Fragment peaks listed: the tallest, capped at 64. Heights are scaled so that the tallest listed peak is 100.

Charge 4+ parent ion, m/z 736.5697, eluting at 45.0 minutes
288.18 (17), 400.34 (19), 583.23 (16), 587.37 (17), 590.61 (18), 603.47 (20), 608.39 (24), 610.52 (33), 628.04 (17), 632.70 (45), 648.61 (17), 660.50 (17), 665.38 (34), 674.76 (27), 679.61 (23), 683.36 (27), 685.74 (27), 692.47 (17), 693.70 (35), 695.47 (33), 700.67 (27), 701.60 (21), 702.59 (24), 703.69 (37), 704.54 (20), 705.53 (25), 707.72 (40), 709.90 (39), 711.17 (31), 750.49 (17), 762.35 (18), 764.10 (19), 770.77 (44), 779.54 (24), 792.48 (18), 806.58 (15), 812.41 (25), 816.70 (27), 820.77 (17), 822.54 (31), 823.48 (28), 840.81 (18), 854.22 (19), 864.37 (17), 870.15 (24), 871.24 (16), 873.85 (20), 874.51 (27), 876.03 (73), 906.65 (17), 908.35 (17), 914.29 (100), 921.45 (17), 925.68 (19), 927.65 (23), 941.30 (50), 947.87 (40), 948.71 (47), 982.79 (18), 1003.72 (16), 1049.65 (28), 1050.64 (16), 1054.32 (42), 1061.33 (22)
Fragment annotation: 608.39: b5, 610.52: y5, 632.70: y15 3+, 695.47: b6, 770.77: y12 2+, 822.54: y20 3+, 840.81: b14 2+, 874.51: y7, 876.03: y21 3+, 914.29: b15 2+, 947.87: y15 2+, 1049.65: b9, 1050.64: b9 isotope, 1061.33: y17 2+
Candidate sequences: {"GFNC(cam)ESKPEPEETC(pam)FDKYTGNTYR": 0.70}
Neutral mass: 2942.250 Da

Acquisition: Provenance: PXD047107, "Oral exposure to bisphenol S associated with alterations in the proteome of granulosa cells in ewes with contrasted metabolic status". The sample was prepared from Ovis aries. Sample conditions: strain: Ile-de-France; material: granulosa cells from preovulatory follicles; fraction: gel band 1. Proteins were subjected to digestion with trypsin. Acquisition was done on LTQ Orbitrap Velos. Low-resolution MS/MS; allow 0.5 m/z on fragment masses.